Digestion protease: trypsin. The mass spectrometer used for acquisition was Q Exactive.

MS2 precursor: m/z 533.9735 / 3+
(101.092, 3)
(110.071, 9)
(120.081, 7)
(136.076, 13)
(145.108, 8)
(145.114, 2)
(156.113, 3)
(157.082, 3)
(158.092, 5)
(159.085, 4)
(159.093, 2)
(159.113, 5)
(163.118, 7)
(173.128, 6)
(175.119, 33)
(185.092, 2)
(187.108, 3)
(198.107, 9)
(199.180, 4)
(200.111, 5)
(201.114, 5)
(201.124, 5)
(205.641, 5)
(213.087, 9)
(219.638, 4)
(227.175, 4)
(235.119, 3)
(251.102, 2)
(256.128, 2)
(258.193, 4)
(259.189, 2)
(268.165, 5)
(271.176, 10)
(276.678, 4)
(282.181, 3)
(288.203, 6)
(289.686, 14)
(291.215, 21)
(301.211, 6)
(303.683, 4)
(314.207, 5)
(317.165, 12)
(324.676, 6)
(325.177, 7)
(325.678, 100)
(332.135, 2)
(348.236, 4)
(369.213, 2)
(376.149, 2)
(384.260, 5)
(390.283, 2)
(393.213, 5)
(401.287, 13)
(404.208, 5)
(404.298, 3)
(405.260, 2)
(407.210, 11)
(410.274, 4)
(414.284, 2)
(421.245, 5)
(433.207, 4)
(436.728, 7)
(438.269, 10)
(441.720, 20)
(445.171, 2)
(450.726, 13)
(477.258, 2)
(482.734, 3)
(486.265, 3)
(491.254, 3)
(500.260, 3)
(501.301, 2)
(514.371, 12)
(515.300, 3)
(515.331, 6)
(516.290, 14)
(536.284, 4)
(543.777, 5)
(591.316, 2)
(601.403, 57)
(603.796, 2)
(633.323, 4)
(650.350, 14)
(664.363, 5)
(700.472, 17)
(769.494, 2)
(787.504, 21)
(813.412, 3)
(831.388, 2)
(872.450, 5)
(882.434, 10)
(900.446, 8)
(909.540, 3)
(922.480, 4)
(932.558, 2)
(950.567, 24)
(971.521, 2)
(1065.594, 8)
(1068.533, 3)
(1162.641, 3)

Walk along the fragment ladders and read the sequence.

The precursor sits at m/z 533.9735 with charge 3+, so the neutral mass is 1598.899 Da.

y series (read from the C-terminus; start 19.018, water plus a proton):
y1 175.119: +156.101 = R
y2 288.203: +113.084 = L/I
y3 401.287: +113.084 = L/I
y4 514.371: +113.084 = L/I
y5 601.403: +87.032 = S
y6 700.472: +99.069 = V
y7 787.504: +87.032 = S
y8 950.567: +163.063 = Y
y9 1065.594: +115.027 = D
y10 1162.641: +97.047 = P
Spacing between the final y ion and MH+: 437.26 = a gap that could be H + R, after taking off the terminal +144.10

The b series is read from the N-terminus and starts from a proton (1.007):
b1 301.211: +300.204 = R with the terminal +144.10
b2 438.269: +137.058 = H
b4 650.350: +212.081 = a gap that could be D + P
b5 813.412: +163.062 = Y
b6 900.446: +87.034 = S

(itraq4)-RHPDYSVSLLLR, calculated mass 1598.901 Da, is the peptide that was matched. The mass differences alone cannot distinguish L from I.

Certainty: 99%
Peak assignments: immonium H at 110.071; immonium Y at 136.076; cleaved tag at 145.108; y1-NH3 at 158.092; int(SV-CO) at 159.113; int(SL-CO) at 173.128; y1 at 175.119; int(PD-CO) at 185.092; int(SV) at 187.108; int(LL-CO) at 199.180; int(SL) at 201.124; int(PD) at 213.087; b2++ at 219.638; int(LL) at 227.175; int(HP) at 235.119; int(YS) at 251.102; b3++ at 268.165; y2-NH3 at 271.176; y2 at 288.203; b1 at 301.211; int(SLL) at 314.207; b4-NH3++ at 317.165; b4++ at 325.678; int(PDY) at 376.149; y3-NH3 at 384.260; y3 at 401.287; b5++ at 407.210; a2 at 410.274; b2-NH3 at 421.245; b2 at 438.269; b6-H2O++ at 441.720; b6++ at 450.726; b7-H2O++ at 491.254; b7++ at 500.260; y4 at 514.371; b8++ at 543.777; b9-H2O++ at 591.316; y5 at 601.403; b4-NH3 at 633.323; b4 at 650.350; y6 at 700.472; y7-H2O at 769.494; y7 at 787.504; b5 at 813.412; a6 at 872.450; b6-H2O at 882.434; b6 at 900.446; y8-H2O at 932.558; y8 at 950.567; y9 at 1065.594; b8-H2O at 1068.533; y10 at 1162.641